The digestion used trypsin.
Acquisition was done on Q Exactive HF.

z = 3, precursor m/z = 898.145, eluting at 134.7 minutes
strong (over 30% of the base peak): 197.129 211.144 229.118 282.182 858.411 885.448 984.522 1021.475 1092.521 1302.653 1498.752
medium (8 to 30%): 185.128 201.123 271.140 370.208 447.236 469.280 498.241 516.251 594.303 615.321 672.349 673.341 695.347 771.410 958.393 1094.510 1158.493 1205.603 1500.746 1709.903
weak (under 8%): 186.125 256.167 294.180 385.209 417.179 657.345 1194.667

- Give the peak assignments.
  185.13 -> int IA; 197.13 -> int VP; 201.12 -> a2; 211.14 -> int PI; 229.12 -> b2; 256.17 -> int VGV; 271.14 -> int GVN; 282.18 -> int PIA; 294.18 -> int PVP; 370.21 -> int VGVN; 385.21 -> b4; 417.18 -> int EVGM; 447.24 -> y4; 498.24 -> b5-H2O; 516.25 -> b5; 594.30 -> y5; 615.32 -> b6; 672.35 -> b7; 695.35 -> y6; 771.41 -> b8; 858.41 -> y7; 885.45 -> b9; 984.52 -> b10; 1021.48 -> y8; 1092.52 -> y9; 1194.67 -> b12; 1205.60 -> y10; 1302.65 -> y11; 1498.75 -> y13

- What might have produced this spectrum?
  VEVGMVGVNVPIPVPIAYYTFGGWK
Est. probability: 0.99
Competing matches: none found

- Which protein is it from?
  methylmalonate-semialdehyde dehydrogenase (CoA acylating) (PWF71_15125, A0AAJ6AN26, Microbacterium maritypicum), residues 431 to 455 (not unique: other genes encoding it, 3).